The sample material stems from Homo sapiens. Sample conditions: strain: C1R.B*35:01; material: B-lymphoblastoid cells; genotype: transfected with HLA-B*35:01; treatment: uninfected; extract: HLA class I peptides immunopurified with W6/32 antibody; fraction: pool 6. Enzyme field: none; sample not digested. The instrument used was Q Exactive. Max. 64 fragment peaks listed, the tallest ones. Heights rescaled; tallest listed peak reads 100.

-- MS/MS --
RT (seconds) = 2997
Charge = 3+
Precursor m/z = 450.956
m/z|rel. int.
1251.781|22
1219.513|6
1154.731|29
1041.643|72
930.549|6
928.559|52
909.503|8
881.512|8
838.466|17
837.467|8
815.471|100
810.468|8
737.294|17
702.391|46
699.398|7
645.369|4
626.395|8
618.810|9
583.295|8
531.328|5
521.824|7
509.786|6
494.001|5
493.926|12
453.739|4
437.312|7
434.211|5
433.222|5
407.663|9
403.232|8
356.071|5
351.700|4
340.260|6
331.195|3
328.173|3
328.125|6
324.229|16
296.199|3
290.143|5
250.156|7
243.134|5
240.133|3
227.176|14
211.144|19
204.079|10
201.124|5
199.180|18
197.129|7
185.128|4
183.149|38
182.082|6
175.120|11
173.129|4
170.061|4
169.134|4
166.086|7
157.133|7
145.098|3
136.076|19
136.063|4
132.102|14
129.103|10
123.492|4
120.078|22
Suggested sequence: VPILILGNKIDR
Posterior probability: 99%
Elemental formula: C62H111N17O16 | Intensity explained: 61% | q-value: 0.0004 | Precursor neutral mass: 1349.846 Da
Peaks accounted for: 169.134 = a2+ | 175.120 = y1+ | 183.149 = PI-CO internal | 197.129 = b2+ | 199.180 = IL-CO internal | 211.144 = PI internal | 227.176 = IL internal | 290.143 = y2+ | 324.229 = PIL internal | 340.260 = ILI internal | 351.700 = y6++ | 403.232 = y3+ | 437.312 = PILI internal | 531.328 = y4+ | 626.395 = y11++ | 645.369 = y5+ | 702.391 = y6+ | 815.471 = y7+ | 928.559 = y8+ | 1041.643 = y9+ | 1154.731 = y10+ | 1251.781 = y11+